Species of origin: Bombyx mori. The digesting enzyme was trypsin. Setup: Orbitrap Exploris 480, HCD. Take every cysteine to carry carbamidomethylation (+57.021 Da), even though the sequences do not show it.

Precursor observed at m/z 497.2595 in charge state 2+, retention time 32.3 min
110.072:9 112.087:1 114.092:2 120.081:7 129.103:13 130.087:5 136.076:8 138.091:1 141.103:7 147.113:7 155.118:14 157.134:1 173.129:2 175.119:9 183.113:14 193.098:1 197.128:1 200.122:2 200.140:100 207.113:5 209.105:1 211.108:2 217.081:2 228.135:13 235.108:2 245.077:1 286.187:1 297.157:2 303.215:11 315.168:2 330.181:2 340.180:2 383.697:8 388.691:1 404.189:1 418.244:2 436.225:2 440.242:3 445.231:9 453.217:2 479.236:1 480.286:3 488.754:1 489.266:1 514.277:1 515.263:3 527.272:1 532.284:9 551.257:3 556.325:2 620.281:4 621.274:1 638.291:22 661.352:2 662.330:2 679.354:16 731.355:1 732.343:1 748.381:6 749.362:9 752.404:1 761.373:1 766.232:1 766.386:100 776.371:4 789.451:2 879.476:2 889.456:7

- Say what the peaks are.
  112.087 imm R-NH3, 120.081 imm F, 129.103 y(1)-H2O, 130.087 y(1)-NH3, 147.113 y(1), 200.140 a(2), 207.113 internal SF-CO, 211.108 b(2)-NH3, 228.135 b(2), 235.108 internal SF, 286.187 y(2)-NH3, 297.157 b(3)-H2O, 303.215 y(2), 315.168 b(3), 340.180 y(5)^2, 383.697 y(6)^2, 418.244 y(3), 440.242 y(7)^2, 514.277 y(4)-H2O, 515.263 y(4)-NH3, 532.284 y(4), 662.330 y(5)-NH3, 679.354 y(5), 748.381 y(6)-H2O, 749.362 y(6)-NH3, 766.386 y(6), 879.476 y(7)

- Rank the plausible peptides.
  NISFNDRK (firm)

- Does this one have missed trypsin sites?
  1 missed: after R7.